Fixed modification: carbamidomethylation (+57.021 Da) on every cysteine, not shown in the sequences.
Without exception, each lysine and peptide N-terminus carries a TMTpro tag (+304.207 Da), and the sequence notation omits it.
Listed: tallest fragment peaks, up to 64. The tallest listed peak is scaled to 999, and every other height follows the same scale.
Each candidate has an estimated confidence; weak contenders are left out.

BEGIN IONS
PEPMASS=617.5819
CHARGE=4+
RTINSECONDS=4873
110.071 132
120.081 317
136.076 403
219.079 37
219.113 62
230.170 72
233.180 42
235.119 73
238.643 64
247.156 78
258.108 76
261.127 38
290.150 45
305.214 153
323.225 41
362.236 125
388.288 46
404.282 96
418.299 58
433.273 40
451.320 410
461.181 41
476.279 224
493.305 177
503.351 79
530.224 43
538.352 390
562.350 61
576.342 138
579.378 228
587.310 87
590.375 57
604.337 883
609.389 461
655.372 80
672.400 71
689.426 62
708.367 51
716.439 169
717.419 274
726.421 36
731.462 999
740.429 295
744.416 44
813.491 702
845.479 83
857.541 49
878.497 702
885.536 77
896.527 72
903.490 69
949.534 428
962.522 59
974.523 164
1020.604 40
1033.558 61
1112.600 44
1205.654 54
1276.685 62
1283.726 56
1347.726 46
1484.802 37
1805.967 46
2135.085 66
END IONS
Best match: GNQLQEFAAM[+15.9949]LMPHQK
Probability correct: 50%
Next best: GNQLQEFAAMLM[+15.9949]PHQK (50%)
Localization is not certain.
Protein match: COP9 signalosome complex subunit 4 (Cops4, Q68FS2)
Peak identities for the first candidate: 451.320 (y1), 579.378 (y2), 716.439 (y3), 813.491 (y4), 362.236 (b1), 476.279 (b2), 604.337 (b3), 717.419 (b4), 845.479 (b5), 974.523 (b6), 562.350 (y2-NH3), 587.310 (b3-NH3), 576.342 (a3), 689.426 (a4), 290.150 (int. FAA), 110.071 (immonium H), 120.081 (immonium F), 305.214 (whole tag)

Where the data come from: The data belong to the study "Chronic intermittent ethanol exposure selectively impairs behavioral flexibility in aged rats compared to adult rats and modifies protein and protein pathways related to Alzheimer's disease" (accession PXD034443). Taxon: Rattus norvegicus. Conditions of this sample: material: hippocampus; time: aged (70 weeks old at start); tmt mix: ethanol gavage and water gavage rats; fraction: 14. Cleaved with trypsin. Tandem mass spectra were obtained on Q Exactive HF.